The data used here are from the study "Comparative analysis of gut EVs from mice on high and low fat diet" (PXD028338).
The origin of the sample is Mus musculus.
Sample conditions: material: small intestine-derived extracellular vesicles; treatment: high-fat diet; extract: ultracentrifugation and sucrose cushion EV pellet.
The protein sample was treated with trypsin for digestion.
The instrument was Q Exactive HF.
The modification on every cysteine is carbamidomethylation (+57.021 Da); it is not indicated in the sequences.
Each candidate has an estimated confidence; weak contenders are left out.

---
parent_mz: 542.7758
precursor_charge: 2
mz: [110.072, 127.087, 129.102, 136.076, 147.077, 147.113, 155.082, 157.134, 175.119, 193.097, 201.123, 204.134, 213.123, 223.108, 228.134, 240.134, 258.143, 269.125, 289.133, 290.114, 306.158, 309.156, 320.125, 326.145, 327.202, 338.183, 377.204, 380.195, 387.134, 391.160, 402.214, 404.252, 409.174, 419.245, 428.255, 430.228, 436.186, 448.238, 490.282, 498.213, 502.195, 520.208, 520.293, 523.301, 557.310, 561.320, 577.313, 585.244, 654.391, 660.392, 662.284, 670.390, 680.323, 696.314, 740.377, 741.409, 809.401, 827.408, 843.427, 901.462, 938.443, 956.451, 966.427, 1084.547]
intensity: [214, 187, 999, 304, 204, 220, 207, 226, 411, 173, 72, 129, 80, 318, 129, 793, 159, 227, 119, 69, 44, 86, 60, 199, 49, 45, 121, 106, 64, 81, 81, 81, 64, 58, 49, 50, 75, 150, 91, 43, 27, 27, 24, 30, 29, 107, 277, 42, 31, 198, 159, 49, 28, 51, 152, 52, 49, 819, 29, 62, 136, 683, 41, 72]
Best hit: KESYSALMR (very high, 99%)
Modifications: none; Molecular formula: C46H77N13O15S; Theoretical neutral mass: 1083.5383 Da; Precursor error: -1.1 ppm; Explained intensity: 43%; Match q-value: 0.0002; Protein match: Plectin (Plec, Q9QXS1); Location: 800-808; Observed mass: 1083.537 Da; Stretches of unproven order: none
Fragment matches:
imm. Y	136.076
y1	175.119
b2-H2O	240.134
b2	258.143
y2-NH3	289.133
y2	306.158
y3-NH3	402.214
internal-SYSA	409.174
y3	419.245
y4	490.282
y5	577.313
y6	740.377
y7-H2O	809.401
y7	827.408
y8-H2O	938.443
y8	956.451
precursor	1084.547